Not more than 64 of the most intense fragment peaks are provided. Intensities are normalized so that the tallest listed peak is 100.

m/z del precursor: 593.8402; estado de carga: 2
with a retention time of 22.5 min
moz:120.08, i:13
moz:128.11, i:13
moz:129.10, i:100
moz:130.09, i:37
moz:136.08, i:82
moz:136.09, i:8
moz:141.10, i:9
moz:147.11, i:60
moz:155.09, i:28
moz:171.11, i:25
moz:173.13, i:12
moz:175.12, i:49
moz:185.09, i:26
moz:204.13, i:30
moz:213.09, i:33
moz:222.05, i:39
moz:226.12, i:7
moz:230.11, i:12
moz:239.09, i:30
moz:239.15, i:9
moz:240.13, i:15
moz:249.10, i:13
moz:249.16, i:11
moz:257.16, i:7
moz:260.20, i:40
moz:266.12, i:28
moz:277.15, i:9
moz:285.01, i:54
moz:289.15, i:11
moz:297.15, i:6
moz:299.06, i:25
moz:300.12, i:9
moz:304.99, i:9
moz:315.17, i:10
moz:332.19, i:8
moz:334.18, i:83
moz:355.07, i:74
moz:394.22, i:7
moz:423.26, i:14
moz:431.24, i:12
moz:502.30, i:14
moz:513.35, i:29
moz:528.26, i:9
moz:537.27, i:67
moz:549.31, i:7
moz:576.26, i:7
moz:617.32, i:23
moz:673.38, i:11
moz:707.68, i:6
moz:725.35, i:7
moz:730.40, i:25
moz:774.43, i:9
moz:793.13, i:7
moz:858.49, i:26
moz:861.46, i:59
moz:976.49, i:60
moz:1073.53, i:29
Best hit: VTQKLDGLQGK
Confidence in the match: very strong, 99%
Other candidates: none found
Modified residues: none | Theoretical neutral mass: 1185.6717 Da | Share of listed intensity explained: 24% | Backbone bonds with an ion: 7 of 10 | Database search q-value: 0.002 | Organism: Mus musculus
Fragment ions: 129.10 (y1-H2O), 130.09 (y1-NH3), 147.11 (y1), 173.13 (a2), 204.13 (y2), 315.17 (y3-NH3), 332.19 (y3), 502.30 (y5), 617.32 (y6), 730.40 (y7), 858.49 (y8)

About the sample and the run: Taxon: Mus musculus. Sample details: material: male germ cells; fraction: fraction 3. Proteolysis: trypsin. Instrument and fragmentation method: Q Exactive HF, HCD.